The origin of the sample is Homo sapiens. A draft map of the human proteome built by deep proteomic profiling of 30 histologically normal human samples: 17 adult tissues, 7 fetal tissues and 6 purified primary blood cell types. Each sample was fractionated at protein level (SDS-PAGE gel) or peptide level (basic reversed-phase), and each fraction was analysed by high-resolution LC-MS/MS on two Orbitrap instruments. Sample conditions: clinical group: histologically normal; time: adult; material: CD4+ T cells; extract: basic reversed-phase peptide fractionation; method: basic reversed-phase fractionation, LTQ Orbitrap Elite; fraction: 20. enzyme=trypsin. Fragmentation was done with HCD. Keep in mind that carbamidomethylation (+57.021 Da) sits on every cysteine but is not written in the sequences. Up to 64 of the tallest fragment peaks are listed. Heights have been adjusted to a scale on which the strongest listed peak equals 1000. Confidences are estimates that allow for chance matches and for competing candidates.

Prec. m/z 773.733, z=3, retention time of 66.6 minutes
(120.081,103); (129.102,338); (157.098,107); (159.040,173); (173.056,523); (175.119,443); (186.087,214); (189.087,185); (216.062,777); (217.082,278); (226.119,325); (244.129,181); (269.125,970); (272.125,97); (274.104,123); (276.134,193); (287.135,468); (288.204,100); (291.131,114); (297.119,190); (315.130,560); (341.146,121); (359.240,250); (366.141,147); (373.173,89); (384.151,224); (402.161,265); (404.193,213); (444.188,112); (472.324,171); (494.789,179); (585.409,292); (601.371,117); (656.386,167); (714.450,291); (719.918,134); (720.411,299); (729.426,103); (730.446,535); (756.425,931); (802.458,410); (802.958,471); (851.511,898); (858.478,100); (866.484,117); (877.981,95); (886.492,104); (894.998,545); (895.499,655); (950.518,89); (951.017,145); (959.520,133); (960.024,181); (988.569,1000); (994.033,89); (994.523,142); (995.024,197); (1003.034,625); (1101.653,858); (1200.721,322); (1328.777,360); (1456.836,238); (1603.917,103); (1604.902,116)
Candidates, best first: {"[Carbamyl]-DGVSEGQFQQVLHHELLAIR": "99%"}
Modifications: carbamylation on the N-terminus
Molecular formula: C101H159N31O32
Calculated monoisotopic mass: 2318.1767 Da
Bonds covered: 19 of 19
Organism: Homo sapiens
Measured neutral mass: 2318.177 Da
Assigned peaks:
| m/z | ion |
|---|---|
| 988.569 | y8 |
| 851.511 | y7 |
| 1101.653 | y9 |
| 216.062 | b2 |
| 895.499 | y15 2+ isotope |
| 1003.034 | y17 2+ |
| 315.130 | b3 |
| 894.998 | y15 2+ |
| 802.958 | y13 2+ isotope |
| 287.135 | a3 |
| 175.119 | y1 |
| 802.458 | y13 2+ |
| 1328.777 | y11 |
| 129.102 | internal-GV-CO |
| 226.119 | internal-GVS-H2O |
| 1200.721 | y10 |
| 720.411 | y12-NH3 2+ |
| 585.409 | y5 |
| 714.450 | y6 |
| 217.082 | internal-SE |
| 402.161 | b4 |
| 359.240 | y3 |
| 1456.836 | y12 |
| 384.151 | b4-H2O |
| 186.087 | internal-GQ |
| 404.193 | internal-QFQ |
| 995.024 | y17-NH3 2+ isotope |
| 276.134 | internal-QF |
| 297.119 | b3-H2O |
| 189.087 | internal-SE-CO |
| 244.129 | internal-GVS |
| 960.024 | y16 2+ isotope |
| 494.789 | y8 2+ |
| 159.040 | b1 |
| 472.324 | y4 |
| 656.386 | y11-NH3 2+ |
| 951.017 | y16-H2O 2+ isotope |
| 994.523 | y17-NH3 2+ |
| 719.918 | y12-H2O 2+ |
| 959.520 | y16 2+ |
| 274.104 | internal-SEG |
| 866.484 | y14 2+ |
| 157.098 | internal-GV |
| 886.492 | y15-NH3 2+ |
| 1603.917 | y13 |
| 120.081 | Imm-F |
| 288.204 | y2 |
| 994.033 | y17-H2O 2+ |
| 373.173 | internal-GVSE |
| 950.518 | y16-H2O 2+ |